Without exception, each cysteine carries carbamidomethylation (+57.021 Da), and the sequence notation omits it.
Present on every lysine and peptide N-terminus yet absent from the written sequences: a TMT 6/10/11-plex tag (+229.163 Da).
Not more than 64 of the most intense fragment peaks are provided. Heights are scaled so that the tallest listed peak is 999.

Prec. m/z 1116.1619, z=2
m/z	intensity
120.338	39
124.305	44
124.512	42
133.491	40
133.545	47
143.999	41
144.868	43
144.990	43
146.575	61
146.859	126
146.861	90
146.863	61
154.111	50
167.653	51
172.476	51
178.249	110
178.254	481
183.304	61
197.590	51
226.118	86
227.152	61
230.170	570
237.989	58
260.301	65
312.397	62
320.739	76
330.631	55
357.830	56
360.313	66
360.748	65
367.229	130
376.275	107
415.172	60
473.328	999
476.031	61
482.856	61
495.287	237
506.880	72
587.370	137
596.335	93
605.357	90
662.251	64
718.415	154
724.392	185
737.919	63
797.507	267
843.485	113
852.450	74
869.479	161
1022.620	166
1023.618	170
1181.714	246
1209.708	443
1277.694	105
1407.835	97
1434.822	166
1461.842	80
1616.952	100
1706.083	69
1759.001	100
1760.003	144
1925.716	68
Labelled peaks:
- 226.118: int PQ
- 230.170: whole tag
- 367.229: b1
- 376.275: y1
- 473.328: y2
- 495.287: b2
- 587.370: y3
- 596.335: b3
- 605.357: b7++
- 724.392: b4
- 797.507: y5
- 852.450: b6
- 1022.620: y7
- 1023.618: y7 isotope
- 1181.714: a7
- 1209.708: b7
- 1434.822: b9
- 1759.001: b12
- 1760.003: b12 isotope
Potential peptides:
  HQTQAGKPQPLNPK	secure
PTMs: only the fixed ones
Formula: C91[13C]12H170N25[15N]3O26
Monoisotopic mass: 2230.3155 Da
Mass error: -2.8 ppm
Explained intensity: 56%
Backbone bonds with an ion: 10 of 13
Observed mass: 2230.309 Da
Order taken from the database: A5-G6, P8-Q9, P10-L11

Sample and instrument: Organisms in this study: Homo sapiens and Bos taurus. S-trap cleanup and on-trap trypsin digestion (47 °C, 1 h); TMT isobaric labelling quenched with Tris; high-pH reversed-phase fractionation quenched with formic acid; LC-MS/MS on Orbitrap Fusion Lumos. Recorded for this sample: material: eye lens; extract: tryptic peptides, high-pH reversed-phase fraction; fraction: 4. Digested with trypsin. Fragmentation by HCD; spectra measured on Orbitrap Fusion Lumos.